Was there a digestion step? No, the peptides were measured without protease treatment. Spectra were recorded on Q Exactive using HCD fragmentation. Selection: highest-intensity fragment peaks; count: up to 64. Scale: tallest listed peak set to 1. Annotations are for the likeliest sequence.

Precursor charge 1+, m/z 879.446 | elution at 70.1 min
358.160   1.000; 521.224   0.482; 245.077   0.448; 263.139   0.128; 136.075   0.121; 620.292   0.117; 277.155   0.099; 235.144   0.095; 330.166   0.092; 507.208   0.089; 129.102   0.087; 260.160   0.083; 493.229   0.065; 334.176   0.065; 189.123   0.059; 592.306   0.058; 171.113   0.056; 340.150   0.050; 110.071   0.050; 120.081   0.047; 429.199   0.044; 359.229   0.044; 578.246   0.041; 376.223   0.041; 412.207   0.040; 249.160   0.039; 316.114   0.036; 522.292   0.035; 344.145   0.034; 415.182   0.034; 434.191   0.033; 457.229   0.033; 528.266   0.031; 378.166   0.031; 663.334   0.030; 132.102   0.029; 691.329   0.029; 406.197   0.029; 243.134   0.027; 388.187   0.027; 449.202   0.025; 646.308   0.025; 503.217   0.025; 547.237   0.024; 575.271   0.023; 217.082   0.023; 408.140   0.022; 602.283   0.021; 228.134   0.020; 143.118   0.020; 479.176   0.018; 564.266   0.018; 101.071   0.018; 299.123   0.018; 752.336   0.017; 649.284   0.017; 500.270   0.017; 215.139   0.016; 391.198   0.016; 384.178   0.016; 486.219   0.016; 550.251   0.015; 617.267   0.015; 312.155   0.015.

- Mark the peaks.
  y(1) at 132.102; y(2) at 189.123; y(3) at 260.160; y(4) at 359.229; y(5) at 522.292; b(2) at 245.077; b(3) at 358.160; b(4) at 521.224; b(5) at 620.292; b(6) at 691.329; y(2)-H2O at 171.113; b(4)-H2O at 503.217; b(5)-H2O at 602.283; a(2) at 217.082; a(3) at 330.166; a(4) at 493.229; a(6) at 663.334; int(EI-CO) at 215.139; int(VAG) at 228.134; int(YV-CO) at 235.144; int(EI) at 243.134; int(IY-CO) at 249.160; int(YV) at 263.139; int(IY) at 277.155; int(YVA) at 334.176; int(IYV) at 376.223; int(EIY-H2O) at 388.187; int(YVAG) at 391.198; int(EIY) at 406.197; imm. Y at 136.075

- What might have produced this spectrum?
  * DEIYVAGL, probability 0.99

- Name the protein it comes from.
  Heterogeneous nuclear ribonucleoprotein Q (SYNCRIP, O60506), residues 44 to 51.